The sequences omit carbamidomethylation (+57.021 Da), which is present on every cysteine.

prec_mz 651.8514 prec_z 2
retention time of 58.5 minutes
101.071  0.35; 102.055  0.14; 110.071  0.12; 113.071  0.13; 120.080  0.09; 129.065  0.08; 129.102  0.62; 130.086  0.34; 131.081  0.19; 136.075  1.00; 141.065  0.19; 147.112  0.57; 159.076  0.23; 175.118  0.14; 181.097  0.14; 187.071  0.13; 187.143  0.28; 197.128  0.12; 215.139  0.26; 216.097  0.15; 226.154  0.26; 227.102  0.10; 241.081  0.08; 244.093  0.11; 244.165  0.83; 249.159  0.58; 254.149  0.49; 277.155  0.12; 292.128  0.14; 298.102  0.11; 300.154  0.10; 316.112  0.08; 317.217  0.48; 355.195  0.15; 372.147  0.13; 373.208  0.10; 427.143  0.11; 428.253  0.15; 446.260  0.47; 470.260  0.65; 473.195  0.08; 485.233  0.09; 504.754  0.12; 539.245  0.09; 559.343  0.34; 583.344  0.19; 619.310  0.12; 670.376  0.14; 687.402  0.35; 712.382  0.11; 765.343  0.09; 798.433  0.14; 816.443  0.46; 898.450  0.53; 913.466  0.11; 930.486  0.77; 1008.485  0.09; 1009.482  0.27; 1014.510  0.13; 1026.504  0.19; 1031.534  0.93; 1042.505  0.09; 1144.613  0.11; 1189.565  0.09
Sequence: GTLTNEQIEGIK
How sure: 0.99
Calculated mass: 1301.6827 Da
Mass error: +4.3 ppm
Share of listed intensity explained: 63%
Precursor neutral mass: 1301.688 Da
Stretches of unproven order: G1-T2, G10-I11
Assigned peaks: 147.112 y1, 317.217 y3, 446.260 y4, 559.343 y5, 687.402 y6, 816.443 y7, 930.486 y8, 1031.534 y9, 1144.613 y10, 159.076 b2, 373.208 b4, 129.102 y1-H2O, 130.086 y1-NH3, 428.253 y4-H2O, 670.376 y6-NH3, 798.433 y7-H2O, 913.466 y8-NH3, 1014.510 y9-NH3, 141.065 b2-H2O, 254.149 b3-H2O, 355.195 b4-H2O, 131.081 a2, 244.165 a3, 187.071 int EG, 187.143 int TL-CO, 197.128 int TL-H2O, 215.139 int TL, 216.097 int TN, 244.093 int NE, 300.154 int IEG, 372.147 int NEQ, 473.195 int TNEQ, 485.233 int NEQI, 101.071 imm Q, 102.055 imm E

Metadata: The sample under study is from Mytilus edulis. Conditions of this sample: material: digestive gland mitochondria; extract: phosphoprotein enrichment; treatment: normoxic control. Digestion: trypsin. Instrument = Q Exactive.